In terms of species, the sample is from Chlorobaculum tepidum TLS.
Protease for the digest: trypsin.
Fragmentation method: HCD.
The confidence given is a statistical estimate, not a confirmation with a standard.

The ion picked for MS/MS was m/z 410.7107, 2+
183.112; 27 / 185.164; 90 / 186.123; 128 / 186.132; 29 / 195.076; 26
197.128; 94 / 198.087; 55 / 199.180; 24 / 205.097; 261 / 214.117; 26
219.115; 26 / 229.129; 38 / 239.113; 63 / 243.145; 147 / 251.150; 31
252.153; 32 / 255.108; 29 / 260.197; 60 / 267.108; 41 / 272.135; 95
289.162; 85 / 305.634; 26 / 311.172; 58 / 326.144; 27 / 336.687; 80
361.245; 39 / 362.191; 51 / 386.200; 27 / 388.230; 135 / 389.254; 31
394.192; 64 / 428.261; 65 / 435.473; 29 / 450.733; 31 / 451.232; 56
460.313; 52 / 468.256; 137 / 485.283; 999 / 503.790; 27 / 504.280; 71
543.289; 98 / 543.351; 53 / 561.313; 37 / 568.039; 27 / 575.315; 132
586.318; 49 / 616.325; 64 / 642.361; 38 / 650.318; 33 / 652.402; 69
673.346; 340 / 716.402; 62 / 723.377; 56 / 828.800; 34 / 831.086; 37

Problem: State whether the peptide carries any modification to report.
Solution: No modifications to list.

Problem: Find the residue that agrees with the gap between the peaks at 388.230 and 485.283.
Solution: The step is 97.053; proline (P) has residue mass 97.053 and matches it.

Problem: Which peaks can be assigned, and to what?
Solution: 186.123 [internal VN-CO], 197.128 [internal PV], 205.097 [b2], 214.117 [internal VN], 243.145 [y4^2], 272.135 [y2-NH3], 289.162 [y2], 311.172 [internal PVN], 388.230 [y3], 468.256 [y4-NH3], 485.283 [y4], 616.325 [y5], 673.346 [y6]

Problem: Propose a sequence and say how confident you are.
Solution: FGMPVNR
Reliability: 99%
Close rivals: nothing close

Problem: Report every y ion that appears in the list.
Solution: y2, y3, y4, y5 and y6.